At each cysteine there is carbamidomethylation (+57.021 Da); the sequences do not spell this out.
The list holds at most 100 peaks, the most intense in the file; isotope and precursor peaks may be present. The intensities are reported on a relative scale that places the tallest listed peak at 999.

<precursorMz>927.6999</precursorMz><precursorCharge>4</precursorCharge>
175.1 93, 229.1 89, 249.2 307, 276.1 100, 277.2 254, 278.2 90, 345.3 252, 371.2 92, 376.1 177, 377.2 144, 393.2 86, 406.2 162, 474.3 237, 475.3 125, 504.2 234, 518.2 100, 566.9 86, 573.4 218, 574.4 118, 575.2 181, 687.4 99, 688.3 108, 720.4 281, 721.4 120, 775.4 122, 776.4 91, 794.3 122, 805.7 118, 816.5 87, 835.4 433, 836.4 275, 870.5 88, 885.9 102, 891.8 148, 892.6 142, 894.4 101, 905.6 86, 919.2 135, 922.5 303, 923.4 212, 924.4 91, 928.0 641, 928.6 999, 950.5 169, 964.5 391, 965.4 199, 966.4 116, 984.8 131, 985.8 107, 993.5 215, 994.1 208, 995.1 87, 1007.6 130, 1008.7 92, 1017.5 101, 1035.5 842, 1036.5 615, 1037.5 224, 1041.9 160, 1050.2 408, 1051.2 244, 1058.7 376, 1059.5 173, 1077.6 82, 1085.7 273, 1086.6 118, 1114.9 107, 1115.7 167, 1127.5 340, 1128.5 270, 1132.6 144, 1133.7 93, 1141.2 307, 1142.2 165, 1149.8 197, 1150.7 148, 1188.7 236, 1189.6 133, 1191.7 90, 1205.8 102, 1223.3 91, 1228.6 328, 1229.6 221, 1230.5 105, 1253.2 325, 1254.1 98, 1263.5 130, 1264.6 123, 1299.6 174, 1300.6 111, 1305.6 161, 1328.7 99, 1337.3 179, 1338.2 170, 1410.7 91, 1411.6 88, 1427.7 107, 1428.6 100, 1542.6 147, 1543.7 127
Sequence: KIEFEQFLPMM[Oxidation]QAISNNKDQATYEDFVEGLR (very likely); alternatively KIEFEQFLPM[Oxidation]MQAISNNKDQATYEDFVEGLR (long shot)
Positional isomers that this scan does not fully resolve.
Modifications: oxidation on M11
Calculated mass: 3706.7647 Da
Precursor mass error: +1.6 ppm
Bonds covered: 23 of 30
Protein: Myosin light chain 1/3, skeletal muscle isoform (MYL1, P05976)
Residues: 107-137
Neutral mass: 3706.770 Da
Marked peaks, taking the likeliest candidate: 175.1 y1+, 345.3 y3+, 371.2 b3+, 474.3 y4+, 518.2 b4+ or b8++, 566.9 b9++, 573.4 y5+, 720.4 y6+, 721.4 y6+ 13C, 775.4 b6+, 805.7 b13++, 835.4 y7+, 836.4 y7+ 13C, 905.6 b15++, 922.5 b7+, 923.4 b7+ 13C, 964.5 y8+, 965.4 y8+ 13C, 993.5 y17++, 1007.6 a8+, 1017.5 b8-H2O+, 1035.5 b8+, 1036.5 b8+ 13C, 1050.2 y18++, 1085.7 y19++, 1127.5 y9+, 1128.5 y9+ 13C, 1132.6 b9+, 1133.7 b9+ 13C, 1141.2 b19++, 1223.3 y21++, 1228.6 y10+, 1229.6 y10+ 13C, 1263.5 b10+, 1264.6 b10+ 13C, 1299.6 y11+, 1300.6 y11+ 13C, 1337.3 y23++, 1410.7 b11+, 1411.6 b11+ 13C, 1427.7 y12+, 1428.6 y12+ 13C, 1542.6 y13+, 1543.7 y13+ 13C

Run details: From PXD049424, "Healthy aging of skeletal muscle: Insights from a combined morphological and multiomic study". Organism(s): Homo sapiens. Conditions of this sample: material: skeletal muscle biopsy; clinical group: healthy (no neuromuscular disorder); extract: whole tissue protein lysate, tryptic digest. Proteins were digested with trypsin. Note that the data were acquired on Orbitrap Fusion Lumos with HCD fragmentation. Fragments were measured at unit resolution, so match them within 0.5 m/z.